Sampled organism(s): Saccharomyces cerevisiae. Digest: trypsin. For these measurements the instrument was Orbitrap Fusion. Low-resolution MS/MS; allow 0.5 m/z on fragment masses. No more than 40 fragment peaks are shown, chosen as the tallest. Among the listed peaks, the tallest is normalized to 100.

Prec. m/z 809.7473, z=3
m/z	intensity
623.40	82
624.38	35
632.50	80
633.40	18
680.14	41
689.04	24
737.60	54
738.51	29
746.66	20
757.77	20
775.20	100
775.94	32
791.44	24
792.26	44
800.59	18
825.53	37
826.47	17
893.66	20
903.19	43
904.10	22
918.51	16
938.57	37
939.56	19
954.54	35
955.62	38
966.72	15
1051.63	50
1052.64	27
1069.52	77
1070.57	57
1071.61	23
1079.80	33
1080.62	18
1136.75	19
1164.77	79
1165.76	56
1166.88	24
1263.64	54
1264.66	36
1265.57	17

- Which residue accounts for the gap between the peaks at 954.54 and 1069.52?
  Observed 114.98, residue mass 115.03, matched to aspartate (D).

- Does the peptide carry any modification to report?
  Yes. The peptide carries the following: carbamidomethylation on H11.

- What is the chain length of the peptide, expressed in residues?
  Residues: 20.

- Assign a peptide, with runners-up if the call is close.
  - LRPEQLSNIIH(cam)DESDTISFR [highly likely]

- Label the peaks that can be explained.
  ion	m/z
y5+	623.40
y10++	632.50
b10+	1164.77
y9+	1069.52
y9+ 13C	1070.57
b10+ 13C	1165.76
y10+	1263.64
b12++ or b6+	737.60
b9+	1051.63
b15++	903.19
b11++	680.14
b8+	938.57
y7+	825.53
y10+ 13C	1264.66
y8+	954.54
y18++	1079.80
b9+ 13C	1052.64
y11++	689.04
y15-H2O++	893.66
b8+ 13C	939.56
y7+ 13C	826.47
y16++	966.72